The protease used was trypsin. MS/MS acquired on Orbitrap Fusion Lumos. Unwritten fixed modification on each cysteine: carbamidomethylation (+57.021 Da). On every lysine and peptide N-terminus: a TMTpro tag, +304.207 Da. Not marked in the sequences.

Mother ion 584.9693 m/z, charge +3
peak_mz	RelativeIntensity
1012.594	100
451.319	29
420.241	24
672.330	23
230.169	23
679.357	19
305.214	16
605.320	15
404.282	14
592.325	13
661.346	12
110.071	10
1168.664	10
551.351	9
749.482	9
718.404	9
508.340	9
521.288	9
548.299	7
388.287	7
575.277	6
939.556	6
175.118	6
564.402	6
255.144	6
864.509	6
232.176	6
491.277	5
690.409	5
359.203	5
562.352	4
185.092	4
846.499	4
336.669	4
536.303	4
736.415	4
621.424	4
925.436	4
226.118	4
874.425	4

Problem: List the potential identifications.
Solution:
  DTASLSTTPSESPR (0.99)

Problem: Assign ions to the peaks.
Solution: 175.12 y_1+; 255.14 y_2-NH3+; 305.21 cleaved tag; 336.67 y_6++; 359.20 y_3+; 420.24 b_1+; 521.29 b_2+; 575.28 y_5+; 592.33 b_3+; 661.35 b_4-H2O+; 672.33 y_6+; 679.36 b_4+; 874.43 y_8+

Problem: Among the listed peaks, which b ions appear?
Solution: b1, b2, b3 and b4.

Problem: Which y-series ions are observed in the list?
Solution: y1, y3, y5, y6 and y8.

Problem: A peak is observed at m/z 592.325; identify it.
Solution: Ion: b_3+. m/z: 592.325. Corresponds to the first 3 residues (DTA), charge 1+.